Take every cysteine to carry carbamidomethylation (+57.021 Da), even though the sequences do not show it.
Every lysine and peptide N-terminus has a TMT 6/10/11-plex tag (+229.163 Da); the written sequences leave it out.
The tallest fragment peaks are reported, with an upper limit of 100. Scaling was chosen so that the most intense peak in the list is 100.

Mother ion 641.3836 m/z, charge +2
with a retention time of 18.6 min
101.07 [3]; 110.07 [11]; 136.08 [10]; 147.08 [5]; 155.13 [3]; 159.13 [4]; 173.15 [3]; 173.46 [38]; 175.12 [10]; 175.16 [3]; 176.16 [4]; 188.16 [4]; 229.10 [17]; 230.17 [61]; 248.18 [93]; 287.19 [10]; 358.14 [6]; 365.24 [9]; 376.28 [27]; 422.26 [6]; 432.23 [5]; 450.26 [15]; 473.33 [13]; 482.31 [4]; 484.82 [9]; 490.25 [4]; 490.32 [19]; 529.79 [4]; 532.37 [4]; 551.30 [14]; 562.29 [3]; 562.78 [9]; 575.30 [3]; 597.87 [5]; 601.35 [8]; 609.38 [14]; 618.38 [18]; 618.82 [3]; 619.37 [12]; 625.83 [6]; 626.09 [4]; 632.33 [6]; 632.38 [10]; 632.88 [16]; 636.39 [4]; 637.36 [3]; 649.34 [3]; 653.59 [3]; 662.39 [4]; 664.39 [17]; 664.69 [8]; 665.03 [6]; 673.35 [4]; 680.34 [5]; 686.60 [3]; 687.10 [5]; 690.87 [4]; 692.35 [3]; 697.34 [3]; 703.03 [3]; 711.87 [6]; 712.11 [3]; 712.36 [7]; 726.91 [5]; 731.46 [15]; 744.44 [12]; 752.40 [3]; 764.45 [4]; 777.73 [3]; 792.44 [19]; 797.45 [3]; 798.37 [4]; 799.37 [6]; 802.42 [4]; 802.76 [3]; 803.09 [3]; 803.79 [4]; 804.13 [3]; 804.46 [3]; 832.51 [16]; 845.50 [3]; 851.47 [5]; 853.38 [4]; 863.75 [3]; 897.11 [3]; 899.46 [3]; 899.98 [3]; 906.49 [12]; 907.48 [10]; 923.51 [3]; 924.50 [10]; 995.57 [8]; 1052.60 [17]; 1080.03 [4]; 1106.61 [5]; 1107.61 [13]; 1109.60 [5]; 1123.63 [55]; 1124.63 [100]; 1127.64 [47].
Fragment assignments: {"y1": 376.28, "y2": 490.32, "y3": 618.38, "y4": 731.46, "y5": 832.51, "y6": 995.57, "b1": 287.19, "b2": 450.26, "b3": 551.30, "b4": 664.39, "b5": 792.44, "b6": 906.49, "y3-NH3": 601.35, "a2": 422.26, "a4": 636.39, "a5": 764.45, "p-H2O 2+": 632.38, "Imm-Q": 101.07, "Imm-Y": 136.08, "whole tag": 230.17}
Suggested sequence: GYTLQNK
Confidence: confident
Mods: only the fixed ones; Formula: C52[13C]8H98N12[15N]2O16; Explained intensity: 28%; Backbone bonds with an ion: 6 of 6; Taxon: Homo sapiens; Measured neutral mass: 1280.753 Da

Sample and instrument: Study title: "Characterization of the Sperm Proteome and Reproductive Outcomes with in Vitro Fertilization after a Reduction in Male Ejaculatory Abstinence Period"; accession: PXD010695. This one is from Homo sapiens. Recorded for this sample: material: sperm from semen; clinical group: normal. The protease used was trypsin. Precursors were fragmented using HCD; instrument: Orbitrap Fusion.